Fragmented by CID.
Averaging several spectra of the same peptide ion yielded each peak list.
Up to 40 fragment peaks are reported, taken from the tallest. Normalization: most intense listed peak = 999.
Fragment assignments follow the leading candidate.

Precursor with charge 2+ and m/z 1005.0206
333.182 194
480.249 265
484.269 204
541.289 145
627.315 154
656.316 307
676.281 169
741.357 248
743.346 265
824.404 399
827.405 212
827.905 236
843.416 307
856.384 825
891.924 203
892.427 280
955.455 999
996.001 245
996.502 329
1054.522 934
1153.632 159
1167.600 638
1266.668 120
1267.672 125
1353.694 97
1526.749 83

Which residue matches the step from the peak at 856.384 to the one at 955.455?
The observed gap, 99.071, agrees with the residue mass of valine (V), 99.068.

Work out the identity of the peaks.
955.46 -> y(8) | 1054.52 -> y(9) | 856.38 -> y(7) | 1167.60 -> y(10) | 824.40 -> b(8)-18 | 996.50 -> parent-17(2+) | 656.32 -> b(6) | 892.43 -> y(16)(2+) iso1 | 480.25 -> y(4) | 743.35 -> b(7) | 741.36 -> y(6) | 996.00 -> parent-18(2+) | 827.91 -> y(15)(2+) iso1 | 827.41 -> y(15)(2+) | 484.27 -> b(4) | 891.92 -> y(16)(2+) | 333.18 -> y(3) | 1153.63 -> b(11) | 627.32 -> y(5) | 541.29 -> b(5) | 1267.67 -> y(11) iso1 | 1266.67 -> y(11) | 1353.69 -> y(12)

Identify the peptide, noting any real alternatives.
LLEQGDSVIVVDNFFTGR (confident)

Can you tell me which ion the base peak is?
The peak at m/z 955.455 is assigned to y(8), which represents the last 8 residues (VDNFFTGR), charge 1+.

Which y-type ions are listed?
y3, y4, y5, y6, y7, y8, y9, y10, y11, y12, y15 and y16.

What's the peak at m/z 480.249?
The peak at m/z 480.249 is the ion y(4), which here means the last 4 residues (FTGR), charge 1+.

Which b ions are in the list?
b4, b5, b6, b7 and b11.